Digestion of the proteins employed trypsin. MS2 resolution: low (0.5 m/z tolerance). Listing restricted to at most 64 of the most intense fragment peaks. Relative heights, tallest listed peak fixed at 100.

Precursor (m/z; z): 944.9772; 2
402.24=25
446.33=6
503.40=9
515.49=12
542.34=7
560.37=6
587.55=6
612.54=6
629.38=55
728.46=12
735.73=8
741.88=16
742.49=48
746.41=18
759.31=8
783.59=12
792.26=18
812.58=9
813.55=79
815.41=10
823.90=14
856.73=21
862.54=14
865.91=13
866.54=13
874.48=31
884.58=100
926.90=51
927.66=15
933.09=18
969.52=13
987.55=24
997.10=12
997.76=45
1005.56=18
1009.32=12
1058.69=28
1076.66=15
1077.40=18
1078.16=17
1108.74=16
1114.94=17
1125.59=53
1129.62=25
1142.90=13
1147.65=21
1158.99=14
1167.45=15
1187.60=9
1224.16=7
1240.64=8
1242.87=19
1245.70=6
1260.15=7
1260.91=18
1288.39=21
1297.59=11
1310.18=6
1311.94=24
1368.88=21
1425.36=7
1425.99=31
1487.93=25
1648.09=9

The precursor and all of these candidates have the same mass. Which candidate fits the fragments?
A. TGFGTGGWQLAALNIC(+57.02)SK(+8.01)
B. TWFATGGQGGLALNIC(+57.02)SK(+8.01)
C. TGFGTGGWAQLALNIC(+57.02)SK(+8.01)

Pick A, TGFGTGGWQLAALNIC(+57.02)SK(+8.01). Tally of matched b and y ions: 19 for A, 11 for B and 17 for C.

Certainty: 99%
Fragment assignments: 402.24 [y3], 446.33 [b5-18], 503.40 [b6-18], 515.49 [y4], 560.37 [b7-18], 612.54 [y5-17], 629.38 [y5], 742.49 [y6], 746.41 [b8-18], 813.55 [y7], 874.48 [b9-18], 884.58 [y8], 987.55 [b10-18], 997.76 [y9], 1005.56 [b10], 1058.69 [b11-18], 1076.66 [b11], 1108.74 [y10-17], 1125.59 [y10], 1129.62 [b12-18], 1147.65 [b12], 1242.87 [b13-18], 1260.91 [b13], 1311.94 [y11], 1368.88 [y12], 1425.99 [y13], 1487.93 [b15], 1648.09 [b16]